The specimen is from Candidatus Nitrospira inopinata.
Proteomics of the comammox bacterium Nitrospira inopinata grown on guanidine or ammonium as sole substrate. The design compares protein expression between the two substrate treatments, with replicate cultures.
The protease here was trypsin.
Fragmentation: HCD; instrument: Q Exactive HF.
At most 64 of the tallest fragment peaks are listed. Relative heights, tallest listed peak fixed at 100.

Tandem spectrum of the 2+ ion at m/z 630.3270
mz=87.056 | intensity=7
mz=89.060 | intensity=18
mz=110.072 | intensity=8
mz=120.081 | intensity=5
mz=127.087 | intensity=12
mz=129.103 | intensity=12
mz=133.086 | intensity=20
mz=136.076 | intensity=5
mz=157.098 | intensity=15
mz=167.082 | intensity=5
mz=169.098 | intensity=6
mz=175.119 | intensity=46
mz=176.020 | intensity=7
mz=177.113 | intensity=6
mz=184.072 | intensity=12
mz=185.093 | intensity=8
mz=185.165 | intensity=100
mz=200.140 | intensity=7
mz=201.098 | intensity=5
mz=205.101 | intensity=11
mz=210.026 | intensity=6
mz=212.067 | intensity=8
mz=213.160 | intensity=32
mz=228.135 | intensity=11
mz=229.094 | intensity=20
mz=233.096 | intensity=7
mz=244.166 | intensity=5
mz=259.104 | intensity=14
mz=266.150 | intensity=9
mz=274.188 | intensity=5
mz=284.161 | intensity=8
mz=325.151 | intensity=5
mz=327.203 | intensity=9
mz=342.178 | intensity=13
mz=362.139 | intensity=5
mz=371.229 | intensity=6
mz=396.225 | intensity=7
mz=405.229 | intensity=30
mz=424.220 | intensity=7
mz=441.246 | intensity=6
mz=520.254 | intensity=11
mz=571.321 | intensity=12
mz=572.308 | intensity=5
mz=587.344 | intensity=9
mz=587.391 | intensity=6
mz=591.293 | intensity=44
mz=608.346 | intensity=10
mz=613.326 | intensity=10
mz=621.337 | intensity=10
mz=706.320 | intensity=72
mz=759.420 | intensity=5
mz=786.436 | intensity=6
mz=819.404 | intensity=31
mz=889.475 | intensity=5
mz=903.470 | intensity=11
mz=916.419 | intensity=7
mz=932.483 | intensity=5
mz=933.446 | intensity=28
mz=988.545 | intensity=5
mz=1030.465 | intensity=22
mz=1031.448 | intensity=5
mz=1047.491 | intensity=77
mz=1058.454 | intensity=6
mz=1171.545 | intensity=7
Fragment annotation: 175.12 -> y1 +R, 274.19 -> y2 +V, 405.23 -> y3 +M, 520.25 -> y4 +D, 591.29 -> y5 +A, 706.32 -> y6 +D, 819.40 -> y7 +L, 933.45 -> y8 +N, 1047.49 -> y9 +N, 213.16 -> b2 +VI, 327.20 -> b3 +N, 441.25 -> b4 +N, 916.42 -> y8-NH3, 1030.47 -> y9-NH3, 424.22 -> b4-NH3, 185.17 -> a2, 200.14 -> internal-IN-CO, 201.10 -> internal-NN-CO, 228.14 -> internal-IN, 229.09 -> internal-NN, 342.18 -> internal-INN, 87.06 -> imm N
Ranked matches:
1. VINNLDADMVR: 99%
Modified residues: none; Elemental formula: C52H90N16O18S; Bond coverage: 9 of 10; Organism: Candidatus Nitrospira